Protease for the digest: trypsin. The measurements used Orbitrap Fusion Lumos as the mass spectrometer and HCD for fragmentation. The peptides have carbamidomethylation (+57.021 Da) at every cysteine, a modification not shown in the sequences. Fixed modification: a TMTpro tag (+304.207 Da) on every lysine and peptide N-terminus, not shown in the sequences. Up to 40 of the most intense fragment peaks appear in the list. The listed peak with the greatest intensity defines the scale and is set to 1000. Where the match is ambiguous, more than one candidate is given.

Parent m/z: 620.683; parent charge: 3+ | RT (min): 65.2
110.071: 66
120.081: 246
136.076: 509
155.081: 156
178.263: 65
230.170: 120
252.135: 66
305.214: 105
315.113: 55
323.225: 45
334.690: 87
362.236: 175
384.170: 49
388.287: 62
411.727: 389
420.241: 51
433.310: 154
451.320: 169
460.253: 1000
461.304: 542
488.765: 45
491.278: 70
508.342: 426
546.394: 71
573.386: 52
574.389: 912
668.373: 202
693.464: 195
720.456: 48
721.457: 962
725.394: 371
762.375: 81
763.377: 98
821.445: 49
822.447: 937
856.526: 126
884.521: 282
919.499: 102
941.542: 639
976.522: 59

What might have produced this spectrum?
GVLFYGPPGCGK
Match probability: 0.99

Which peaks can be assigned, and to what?
y1 at 451.320 | y2 at 508.342 | y3 at 668.373 | y3++ at 334.690 | y4 at 725.394 | y5 at 822.447 | y5++ at 411.727 | y6 at 919.499 | y6++ at 460.253 | y7 at 976.522 | y7++ at 488.765 | b1 at 362.236 | b2 at 461.304 | b3 at 574.389 | b4 at 721.457 | b5 at 884.521 | b6 at 941.542 | a2 at 433.310 | a3 at 546.394 | a4 at 693.464 | a5 at 856.526 | int GP at 155.081 | int GPP at 252.135 | int PGC at 315.113 | F immonium at 120.081 | Y immonium at 136.076 | tag ion at 305.214

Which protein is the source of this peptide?
Transitional endoplasmic reticulum ATPase (Vcp, Q01853), residues 513 to 524.